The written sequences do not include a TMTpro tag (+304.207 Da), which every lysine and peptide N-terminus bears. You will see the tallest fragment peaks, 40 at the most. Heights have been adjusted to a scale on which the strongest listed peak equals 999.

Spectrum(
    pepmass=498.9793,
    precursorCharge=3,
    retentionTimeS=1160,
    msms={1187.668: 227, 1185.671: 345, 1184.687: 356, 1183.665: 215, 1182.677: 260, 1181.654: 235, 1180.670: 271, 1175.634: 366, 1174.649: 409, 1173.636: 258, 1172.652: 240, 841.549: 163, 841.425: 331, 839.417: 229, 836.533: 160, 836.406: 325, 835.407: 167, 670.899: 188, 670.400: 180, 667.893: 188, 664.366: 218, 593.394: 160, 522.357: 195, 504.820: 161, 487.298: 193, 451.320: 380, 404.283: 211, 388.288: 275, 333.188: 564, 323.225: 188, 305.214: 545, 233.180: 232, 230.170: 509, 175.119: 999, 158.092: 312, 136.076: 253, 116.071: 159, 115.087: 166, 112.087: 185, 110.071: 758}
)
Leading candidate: KAAELQAR
P(correct): 90%
Other candidates: n/a
PTMs: only the fixed ones
Molecular formula: C53[13C]14H117N15[15N]4O18
Error: -1.0 ppm
Share of listed intensity explained: 20%
Precursor neutral mass: 1493.916 Da
Stretches of unproven order: K1-E4, L5-A7
Peak identities: 112.087 = immonium R-NH3, 158.092 = y1-NH3, 175.119 = y1, 305.214 = cleaved tag, 487.298 = y4, 504.820 = b4^2

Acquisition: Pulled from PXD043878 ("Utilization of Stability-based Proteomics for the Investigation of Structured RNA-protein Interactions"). The sample was taken from Homo sapiens. Sample details: strain: LNCaP; material: nuclear lysate. The proteins were cleaved with trypsin. Mass spectrometer Orbitrap Exploris 480, fragmentation HCD.